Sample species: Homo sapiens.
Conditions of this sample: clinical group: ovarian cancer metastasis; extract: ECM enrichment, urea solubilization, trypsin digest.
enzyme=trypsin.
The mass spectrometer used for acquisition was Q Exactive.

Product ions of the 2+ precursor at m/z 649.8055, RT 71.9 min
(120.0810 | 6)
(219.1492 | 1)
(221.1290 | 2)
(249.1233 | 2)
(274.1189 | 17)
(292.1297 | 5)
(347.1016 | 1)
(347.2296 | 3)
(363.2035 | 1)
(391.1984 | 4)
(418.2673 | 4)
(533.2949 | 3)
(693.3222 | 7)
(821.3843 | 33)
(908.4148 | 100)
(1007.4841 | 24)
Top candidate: (+43.01)-TFVSGAC(+57.02)DASIK (probable)
Modifications: carbamylation on the N-terminus and carbamidomethylation on C7
Chemical formula: C54H87N15O20S
Precursor mass error: -0.6 ppm
Bond coverage: 7 of 11
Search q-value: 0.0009
Measured neutral mass: 1297.596 Da
Residues whose order the peaks leave open: T1-F2, G5-A6, S10-K12
Annotation: 347.23 [y3] | 418.27 [y4] | 533.29 [y5] | 693.32 [y6] | 821.38 [y8] | 908.41 [y9] | 1007.48 [y10] | 292.13 [b2] | 391.20 [b3] | 274.12 [b2-H2O] | 363.20 [a3] | 347.10 [int. AC(+57.02)D] | 120.08 [imm. F]